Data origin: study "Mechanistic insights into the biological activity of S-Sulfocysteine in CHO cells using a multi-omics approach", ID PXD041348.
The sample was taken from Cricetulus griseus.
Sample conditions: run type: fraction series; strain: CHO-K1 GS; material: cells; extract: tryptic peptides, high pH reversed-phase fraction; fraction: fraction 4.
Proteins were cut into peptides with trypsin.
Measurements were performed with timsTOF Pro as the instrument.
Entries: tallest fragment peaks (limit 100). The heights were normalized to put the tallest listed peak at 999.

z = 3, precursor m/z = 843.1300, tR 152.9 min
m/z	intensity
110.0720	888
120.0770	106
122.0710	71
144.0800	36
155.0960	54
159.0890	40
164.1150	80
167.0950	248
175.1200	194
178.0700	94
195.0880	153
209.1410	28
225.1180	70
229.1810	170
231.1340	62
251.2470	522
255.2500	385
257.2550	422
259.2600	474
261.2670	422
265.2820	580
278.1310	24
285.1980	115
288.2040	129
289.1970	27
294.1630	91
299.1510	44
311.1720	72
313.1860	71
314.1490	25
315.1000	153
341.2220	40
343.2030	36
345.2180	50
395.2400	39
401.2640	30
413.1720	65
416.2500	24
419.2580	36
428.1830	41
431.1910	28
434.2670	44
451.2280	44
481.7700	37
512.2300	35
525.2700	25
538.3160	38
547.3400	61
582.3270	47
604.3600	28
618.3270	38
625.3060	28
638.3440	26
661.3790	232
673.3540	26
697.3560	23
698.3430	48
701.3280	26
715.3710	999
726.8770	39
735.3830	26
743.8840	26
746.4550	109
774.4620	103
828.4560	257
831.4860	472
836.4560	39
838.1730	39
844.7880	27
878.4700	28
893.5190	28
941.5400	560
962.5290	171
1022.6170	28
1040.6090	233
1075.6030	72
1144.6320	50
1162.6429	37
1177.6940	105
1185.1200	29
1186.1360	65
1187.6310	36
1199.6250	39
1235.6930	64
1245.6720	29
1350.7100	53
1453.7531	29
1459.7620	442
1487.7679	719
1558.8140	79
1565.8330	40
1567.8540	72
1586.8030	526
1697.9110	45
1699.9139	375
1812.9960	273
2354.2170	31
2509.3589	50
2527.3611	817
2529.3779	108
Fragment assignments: imm. H (110.0720); y1 (175.1200); int GH (195.0880); y2 (288.2040); b2 (547.3400); b3 (604.3600); y5 (618.3270); b4 (661.3790); y6-H2O (697.3560); y6-NH3 (698.3430); y6 (715.3710); y13 2+ (726.8770); b12-H2O 2+ (735.3830); b5 (774.4620); y7 (828.4560); b6 (831.4860); y8 (941.5400); b7 (962.5290); y9 (1040.6090); b8 (1075.6030); b9-H2O (1144.6320); b9 (1162.6429); b11 (1350.7100); a12 (1459.7620); b12 (1487.7679); y14 (1565.8330); b14 (1699.9139); b15 (1812.9960); parent (2527.3611)
Suggested sequence: [TMTpro]-ELGGLGMLSMGHVLIPQSDLR, 99%
Elemental formula: C104[13C]7H188N28[15N]2O32S2; Precursor error: +2.3 ppm; Share of listed intensity explained: 52%; Bond coverage: 16 of 20; Protein's organism: Cricetulus griseus; Precursor neutral mass: 2526.368 Da; Residues whose order the peaks leave open: E1-L2, M10-G11, Q17-D19